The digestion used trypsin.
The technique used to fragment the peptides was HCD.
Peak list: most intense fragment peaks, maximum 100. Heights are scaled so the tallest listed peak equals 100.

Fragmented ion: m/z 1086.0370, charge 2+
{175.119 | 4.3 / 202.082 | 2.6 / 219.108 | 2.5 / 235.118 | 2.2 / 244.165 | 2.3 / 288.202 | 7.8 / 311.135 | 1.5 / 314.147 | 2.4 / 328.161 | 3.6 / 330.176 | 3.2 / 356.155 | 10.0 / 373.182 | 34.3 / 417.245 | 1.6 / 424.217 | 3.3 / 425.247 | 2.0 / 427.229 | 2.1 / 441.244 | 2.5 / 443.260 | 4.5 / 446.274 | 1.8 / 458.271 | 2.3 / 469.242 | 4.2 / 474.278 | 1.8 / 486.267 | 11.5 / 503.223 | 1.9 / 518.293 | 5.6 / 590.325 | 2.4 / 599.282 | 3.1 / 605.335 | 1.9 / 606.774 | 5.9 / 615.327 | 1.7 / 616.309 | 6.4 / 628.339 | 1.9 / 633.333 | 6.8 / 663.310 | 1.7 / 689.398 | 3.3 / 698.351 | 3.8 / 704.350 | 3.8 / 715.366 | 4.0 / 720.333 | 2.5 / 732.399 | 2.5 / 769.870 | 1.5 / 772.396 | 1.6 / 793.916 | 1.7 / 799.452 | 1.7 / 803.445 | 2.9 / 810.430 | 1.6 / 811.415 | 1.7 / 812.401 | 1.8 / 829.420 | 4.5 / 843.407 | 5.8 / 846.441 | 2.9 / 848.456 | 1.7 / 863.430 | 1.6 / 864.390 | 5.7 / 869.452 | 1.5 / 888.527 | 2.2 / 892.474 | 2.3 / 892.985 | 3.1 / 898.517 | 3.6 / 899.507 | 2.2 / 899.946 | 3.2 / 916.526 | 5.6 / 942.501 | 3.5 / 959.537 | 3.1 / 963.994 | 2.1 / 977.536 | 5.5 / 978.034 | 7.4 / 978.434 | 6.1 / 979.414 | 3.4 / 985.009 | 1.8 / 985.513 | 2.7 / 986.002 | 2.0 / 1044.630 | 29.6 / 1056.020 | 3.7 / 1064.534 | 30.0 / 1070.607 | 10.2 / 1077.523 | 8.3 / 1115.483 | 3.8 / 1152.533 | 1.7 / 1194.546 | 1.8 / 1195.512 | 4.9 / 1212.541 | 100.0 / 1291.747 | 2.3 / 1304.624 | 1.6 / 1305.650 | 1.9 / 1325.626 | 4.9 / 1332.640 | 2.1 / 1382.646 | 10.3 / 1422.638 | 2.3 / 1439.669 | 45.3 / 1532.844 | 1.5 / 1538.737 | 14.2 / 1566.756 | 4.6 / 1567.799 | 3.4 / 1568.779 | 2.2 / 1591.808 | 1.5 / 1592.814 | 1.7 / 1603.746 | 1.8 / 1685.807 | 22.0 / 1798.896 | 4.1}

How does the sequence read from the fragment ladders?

Precursor neutral mass is 2170.059 Da (m/z 1086.0370, charge state 2+).

y series, C-terminal end first, starting from the mass of water plus a proton (19.018):
y1 175.119: +156.101 = R
y2 288.202: +113.083 = L/I
y3 417.245: +129.043 = E
y4 518.293: +101.048 = T
y6 704.350: +186.057 = a gap consistent with A + D, or E + G
y7 864.390: +160.040 = C(+57.02)
y8 978.434: +114.044 = N
y9 1115.483: +137.049 = H
y10 1212.541: +97.058 = P
y11 1325.626: +113.085 = L/I
y12 1382.646: +57.020 = G
y13 1439.669: +57.023 = G
y14 1538.737: +99.068 = V
y15 1685.807: +147.070 = F
y16 1798.896: +113.089 = L/I
Delta (MH+ - last y): 372.17 = possibly W + W

b ladder, read from the N-terminal end, beginning with a proton (1.007):
b ion 373.182: +372.175 = possibly W + W
b ion 486.267: +113.085 = L/I
b ion 633.333: +147.066 = F
b ion 732.399: +99.066 = V
b ion 846.441: +114.042 = possibly N, or G + G
b ion 959.537: +113.096 = L/I

These steps get as far as [372.175]LFVGGLPHNC(cam)[186.057]TELR, leaving the gaps open. Leu and Ile weigh the same, so both are written L.

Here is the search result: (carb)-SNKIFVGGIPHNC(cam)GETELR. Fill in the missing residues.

372.175: (carb)-SNK, 372.176 by calculation
186.057: GE, 186.064 by calculation
Its calculated mass is 2170.059 Da, and the precursor gives 2170.059.

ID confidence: 99%
Fragment annotation: [(1212.541, "y10"), (1439.669, "y13"), (373.182, "b3"), (1685.807, "y15"), (1538.737, "y14"), (486.267, "b4"), (1382.646, "y12"), (356.155, "b3-NH3"), (1077.523, "precursor-NH3(2+)"), (288.202, "y2"), (633.333, "b5"), (616.309, "b5-NH3"), (978.434, "y8"), (606.774, "y10(2+)"), (843.407, "y15(2+)"), (864.390, "y7"), (518.293, "y4"), (1325.626, "y11"), (1195.512, "y10-NH3"), (829.420, "b8-NH3"), (175.119, "y1"), (469.242, "b4-NH3"), (1798.896, "y16"), (704.350, "y6"), (1115.483, "y9"), (942.501, "b9-NH3"), (899.946, "y16(2+)"), (959.537, "b9"), (846.441, "b8"), (720.333, "y13(2+)"), (732.399, "b6"), (1422.638, "y13-NH3"), (458.271, "a4"), (235.118, "int(PH)"), (963.994, "y17(2+)"), (605.335, "a5"), (663.310, "y11(2+)"), (615.327, "b5-H2O"), (772.396, "b7-NH3"), (417.245, "y3"), (769.870, "y14(2+)")]